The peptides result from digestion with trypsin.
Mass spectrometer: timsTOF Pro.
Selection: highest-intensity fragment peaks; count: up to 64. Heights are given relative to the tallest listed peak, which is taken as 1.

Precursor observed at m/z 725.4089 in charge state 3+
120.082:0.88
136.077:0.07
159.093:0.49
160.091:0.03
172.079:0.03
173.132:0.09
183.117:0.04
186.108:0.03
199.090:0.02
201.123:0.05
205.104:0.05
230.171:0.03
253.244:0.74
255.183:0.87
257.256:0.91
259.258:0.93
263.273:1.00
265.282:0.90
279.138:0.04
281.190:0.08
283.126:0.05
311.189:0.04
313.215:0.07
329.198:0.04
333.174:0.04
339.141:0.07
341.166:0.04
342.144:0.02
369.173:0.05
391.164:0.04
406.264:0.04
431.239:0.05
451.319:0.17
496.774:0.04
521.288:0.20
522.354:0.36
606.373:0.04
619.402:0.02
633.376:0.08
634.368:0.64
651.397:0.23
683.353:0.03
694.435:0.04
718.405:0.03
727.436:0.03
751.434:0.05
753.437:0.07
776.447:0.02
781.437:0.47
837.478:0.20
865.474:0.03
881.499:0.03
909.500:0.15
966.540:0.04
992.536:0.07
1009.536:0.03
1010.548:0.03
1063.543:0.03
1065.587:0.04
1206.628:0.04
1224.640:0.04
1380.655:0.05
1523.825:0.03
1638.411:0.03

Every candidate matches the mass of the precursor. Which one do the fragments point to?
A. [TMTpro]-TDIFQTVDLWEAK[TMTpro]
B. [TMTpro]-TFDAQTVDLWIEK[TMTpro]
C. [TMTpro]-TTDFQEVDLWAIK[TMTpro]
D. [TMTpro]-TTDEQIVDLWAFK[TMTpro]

Answer: A ([TMTpro]-TDIFQTVDLWEAK[TMTpro]).

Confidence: 0.90
Fragment ions: 120.082 (Imm-F), 159.093 (Imm-W), 406.264 (b1+), 451.319 (y1+), 521.288 (b2+), 522.354 (y2+), 606.373 (a3+), 634.368 (b3+), 651.397 (y3+), 781.437 (b4+), 837.478 (y4+), 881.499 (a5+), 909.500 (b5+), 992.536 (b6-H2O+), 1010.548 (b6+), 1065.587 (y6+), 1206.628 (b8-H2O+), 1224.640 (b8+)